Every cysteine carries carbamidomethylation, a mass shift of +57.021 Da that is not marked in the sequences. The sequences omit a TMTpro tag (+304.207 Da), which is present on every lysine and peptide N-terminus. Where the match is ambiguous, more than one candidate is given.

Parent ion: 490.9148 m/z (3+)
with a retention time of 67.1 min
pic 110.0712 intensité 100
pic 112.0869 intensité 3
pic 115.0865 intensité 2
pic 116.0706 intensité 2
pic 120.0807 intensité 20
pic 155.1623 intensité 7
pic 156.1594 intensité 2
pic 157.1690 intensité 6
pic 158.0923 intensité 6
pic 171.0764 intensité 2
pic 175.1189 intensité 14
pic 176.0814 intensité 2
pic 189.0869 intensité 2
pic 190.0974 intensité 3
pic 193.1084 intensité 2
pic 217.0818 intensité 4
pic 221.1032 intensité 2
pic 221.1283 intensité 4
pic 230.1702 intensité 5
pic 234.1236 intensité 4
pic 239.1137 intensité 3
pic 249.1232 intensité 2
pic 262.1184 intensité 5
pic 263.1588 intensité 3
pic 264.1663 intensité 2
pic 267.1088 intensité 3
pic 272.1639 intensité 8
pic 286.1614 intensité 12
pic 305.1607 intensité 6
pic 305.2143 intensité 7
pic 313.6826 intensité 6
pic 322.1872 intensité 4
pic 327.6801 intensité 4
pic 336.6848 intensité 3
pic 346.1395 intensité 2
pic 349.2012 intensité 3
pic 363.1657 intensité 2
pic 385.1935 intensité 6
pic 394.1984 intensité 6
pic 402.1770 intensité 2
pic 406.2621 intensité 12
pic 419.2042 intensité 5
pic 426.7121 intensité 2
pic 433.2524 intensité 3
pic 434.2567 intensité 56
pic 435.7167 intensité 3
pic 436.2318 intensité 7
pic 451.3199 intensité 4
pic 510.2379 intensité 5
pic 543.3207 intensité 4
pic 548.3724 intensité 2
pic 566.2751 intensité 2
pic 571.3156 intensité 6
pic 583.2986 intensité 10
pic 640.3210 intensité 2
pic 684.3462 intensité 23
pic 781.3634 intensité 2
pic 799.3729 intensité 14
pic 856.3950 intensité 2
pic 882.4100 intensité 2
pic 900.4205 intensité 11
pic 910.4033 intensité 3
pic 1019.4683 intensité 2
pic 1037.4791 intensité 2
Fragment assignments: {"y1 +R": 175.1189, "y2 +F": 322.1872, "y3 +N": 436.2318, "y4 +F": 583.2986, "y5 +T": 684.3462, "y6 +D": 799.3729, "y7 +T": 900.4205, "y8 +H": 1037.4791, "b1 +E": 434.2567, "b2 +H": 571.3156, "b2++": 286.1614, "b3++ +T": 336.6848, "b4++ +D": 394.1984, "y1-NH3": 158.0923, "y2-NH3": 305.1607, "y3-NH3": 419.2042, "y4-NH3": 566.2751, "y6-H2O": 781.3634, "y7-H2O": 882.4100, "y8-H2O": 1019.4683, "y8-H2O++": 510.2379, "b3-H2O++": 327.6801, "b4-H2O++": 385.1935, "b5-H2O++": 435.7167, "a1": 406.2621, "a2": 543.3207, "int(TD-CO)": 189.0869, "int(TD)": 217.0818, "int(HT-H2O)": 221.1032, "int(TF-CO)": 221.1283, "int(FN-CO)": 234.1236, "int(HT)": 239.1137, "int(TF)": 249.1232, "int(FN)": 262.1184, "int(TFN)": 363.1657, "imm(H)": 110.0712, "imm(R-NH3)": 112.0869, "imm(F)": 120.0807, "whole tag": 305.2143}
Best hit: EHTDTFNFR
How sure: almost certain, 99%
Modified residues: only the fixed ones
Molecular formula: C59[13C]7H96N16[15N]2O20
Mass error: +0.1 ppm
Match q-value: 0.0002
From protein: Prostaglandin F2 receptor negative regulator (PTGFRN, Q9P2B2)

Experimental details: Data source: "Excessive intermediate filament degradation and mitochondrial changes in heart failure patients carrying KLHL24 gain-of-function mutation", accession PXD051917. Sampled organism(s): Homo sapiens. The protease here was trypsin. The mass spectrometer used was Orbitrap Exploris 480, with HCD as the fragmentation method.